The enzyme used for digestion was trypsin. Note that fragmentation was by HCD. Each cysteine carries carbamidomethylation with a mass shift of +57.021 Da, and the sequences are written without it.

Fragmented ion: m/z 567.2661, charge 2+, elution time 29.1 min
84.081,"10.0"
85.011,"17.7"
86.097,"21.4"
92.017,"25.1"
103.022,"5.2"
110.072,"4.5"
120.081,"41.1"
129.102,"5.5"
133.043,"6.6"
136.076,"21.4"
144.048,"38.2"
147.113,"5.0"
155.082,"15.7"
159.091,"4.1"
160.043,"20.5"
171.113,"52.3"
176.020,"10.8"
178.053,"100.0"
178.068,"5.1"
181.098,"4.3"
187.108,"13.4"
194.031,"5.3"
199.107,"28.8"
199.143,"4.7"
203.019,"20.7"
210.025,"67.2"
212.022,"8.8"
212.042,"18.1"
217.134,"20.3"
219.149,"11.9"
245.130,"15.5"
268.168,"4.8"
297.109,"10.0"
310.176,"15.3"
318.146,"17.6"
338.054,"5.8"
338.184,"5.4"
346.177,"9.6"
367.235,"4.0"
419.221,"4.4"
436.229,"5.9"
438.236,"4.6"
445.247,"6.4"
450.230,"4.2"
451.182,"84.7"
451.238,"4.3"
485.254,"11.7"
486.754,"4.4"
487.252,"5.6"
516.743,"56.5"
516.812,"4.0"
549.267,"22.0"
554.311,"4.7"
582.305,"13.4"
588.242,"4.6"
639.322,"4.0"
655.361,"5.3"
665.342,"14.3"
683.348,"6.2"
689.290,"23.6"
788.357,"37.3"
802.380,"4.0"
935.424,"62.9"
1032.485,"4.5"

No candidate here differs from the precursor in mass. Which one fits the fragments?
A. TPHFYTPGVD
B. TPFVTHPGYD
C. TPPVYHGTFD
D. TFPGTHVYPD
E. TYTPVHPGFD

B; TPFVTHPGYD. Compare the matched b and y ions: 4 for A, 13 for B, 4 for C, 4 for D and 2 for E.

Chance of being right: 0.99
Peak identities:
110.072	immonium H
120.081	immonium F
136.076	immonium Y
155.082	int. PG
171.113	a2
181.098	b2-H2O
199.107	b2
217.134	int. PF-CO
245.130	int. PF
297.109	y2
318.146	int. PGY
338.184	int. VTH
346.177	b3
419.221	b8^2+
445.247	b4
451.182	y4
485.254	int. FVTH
516.743	y9^2+
582.305	int. PFVTH
588.242	y5
655.361	a6
665.342	b6-H2O
683.348	b6
689.290	y6
788.357	y7
935.424	y8
1032.485	y9